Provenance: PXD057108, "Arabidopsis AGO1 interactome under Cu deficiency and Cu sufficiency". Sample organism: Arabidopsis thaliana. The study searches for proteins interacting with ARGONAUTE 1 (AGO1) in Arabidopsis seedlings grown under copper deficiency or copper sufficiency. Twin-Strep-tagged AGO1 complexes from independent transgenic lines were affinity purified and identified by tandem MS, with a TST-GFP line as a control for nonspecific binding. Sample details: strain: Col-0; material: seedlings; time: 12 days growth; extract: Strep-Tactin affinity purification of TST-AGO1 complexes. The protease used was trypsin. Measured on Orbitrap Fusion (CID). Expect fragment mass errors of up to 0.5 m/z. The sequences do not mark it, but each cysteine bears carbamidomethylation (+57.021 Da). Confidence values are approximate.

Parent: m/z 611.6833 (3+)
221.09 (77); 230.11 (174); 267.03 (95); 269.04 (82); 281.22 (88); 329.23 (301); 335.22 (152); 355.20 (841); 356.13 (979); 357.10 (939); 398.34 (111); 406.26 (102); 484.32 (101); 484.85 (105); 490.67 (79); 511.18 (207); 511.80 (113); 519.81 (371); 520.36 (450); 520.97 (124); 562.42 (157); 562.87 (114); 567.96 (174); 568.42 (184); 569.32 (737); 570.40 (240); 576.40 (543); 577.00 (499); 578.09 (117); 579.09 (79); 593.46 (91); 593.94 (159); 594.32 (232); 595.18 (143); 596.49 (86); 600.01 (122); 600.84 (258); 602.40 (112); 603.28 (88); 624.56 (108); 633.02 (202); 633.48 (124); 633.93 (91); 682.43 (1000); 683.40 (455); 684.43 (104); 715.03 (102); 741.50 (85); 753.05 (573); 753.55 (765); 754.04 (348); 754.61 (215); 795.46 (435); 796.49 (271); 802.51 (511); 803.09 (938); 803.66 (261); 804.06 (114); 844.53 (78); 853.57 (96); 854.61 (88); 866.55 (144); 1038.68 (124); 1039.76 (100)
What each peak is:
335.22 y3
406.26 y4
569.32 y5
682.43 y6
795.46 y7
398.34 y7^2+
866.55 y8
490.67 y9^2+
753.05 y14^2+
802.51 y15^2+
230.11 b2
329.23 b3
853.57 b8
484.32 b9^2+
1038.68 b10
519.81 b10^2+
576.40 b11^2+
633.02 b12^2+
570.40 y5 iso1
683.40 y6 iso1
796.49 y7 iso1
1039.76 b10 iso1
Best candidate: NDVGKLLLNALLYAGMK (confident, 99%)
Molecular formula: C83H141N21O23S
Calculated monoisotopic mass: 1832.0230 Da
Mass error: +2.8 ppm
Share of listed intensity explained: 40%
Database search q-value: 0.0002
Measured neutral mass: 1832.028 Da